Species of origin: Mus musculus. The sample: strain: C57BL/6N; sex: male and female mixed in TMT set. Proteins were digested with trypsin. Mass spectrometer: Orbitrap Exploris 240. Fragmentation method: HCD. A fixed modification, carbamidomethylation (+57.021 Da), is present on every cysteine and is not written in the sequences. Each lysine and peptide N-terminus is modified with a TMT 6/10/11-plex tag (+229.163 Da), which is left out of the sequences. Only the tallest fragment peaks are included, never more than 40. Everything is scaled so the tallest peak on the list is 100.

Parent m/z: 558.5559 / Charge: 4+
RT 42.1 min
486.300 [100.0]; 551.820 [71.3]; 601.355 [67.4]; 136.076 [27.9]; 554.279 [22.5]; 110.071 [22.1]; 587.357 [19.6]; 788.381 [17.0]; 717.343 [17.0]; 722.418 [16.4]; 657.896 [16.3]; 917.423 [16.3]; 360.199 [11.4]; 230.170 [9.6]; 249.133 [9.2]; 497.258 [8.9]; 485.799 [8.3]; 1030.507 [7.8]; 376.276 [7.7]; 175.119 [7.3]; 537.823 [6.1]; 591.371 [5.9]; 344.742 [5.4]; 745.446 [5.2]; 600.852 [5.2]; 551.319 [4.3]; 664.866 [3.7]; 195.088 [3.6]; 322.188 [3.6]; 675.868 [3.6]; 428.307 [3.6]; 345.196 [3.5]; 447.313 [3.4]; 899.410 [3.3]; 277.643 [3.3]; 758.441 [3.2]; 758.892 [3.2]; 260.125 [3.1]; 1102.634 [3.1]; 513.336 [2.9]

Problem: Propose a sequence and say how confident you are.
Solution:
#1 TKPADMVIEAYGHGQR - confident, 99%

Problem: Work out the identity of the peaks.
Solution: y1 at 175.119 | y3 at 360.199 | y4 at 497.258 | y4++ at 249.133 | y5 at 554.279 | y5++ at 277.643 | y6 at 717.343 | y7 at 788.381 | y8 at 917.423 | y9 at 1030.507 | b2++ at 344.742 | b5++ at 486.300 | b6 at 1102.634 | b6++ at 551.820 | b7++ at 601.355 | b8++ at 657.896 | b9++ at 722.418 | y8-H2O at 899.410 | internal-GH at 195.088 | immonium H at 110.071 | immonium Y at 136.076 | cleaved tag at 230.170

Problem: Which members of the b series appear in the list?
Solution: b2, b5, b6, b7, b8 and b9.

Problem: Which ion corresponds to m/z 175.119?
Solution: It is y1 at m/z 175.119: the last residue (R), charge 1+.

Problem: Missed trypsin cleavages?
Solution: Missed cleavages: none.

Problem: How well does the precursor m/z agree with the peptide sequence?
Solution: From the calculated m/z, 558.5556, an error of +0.5 ppm follows.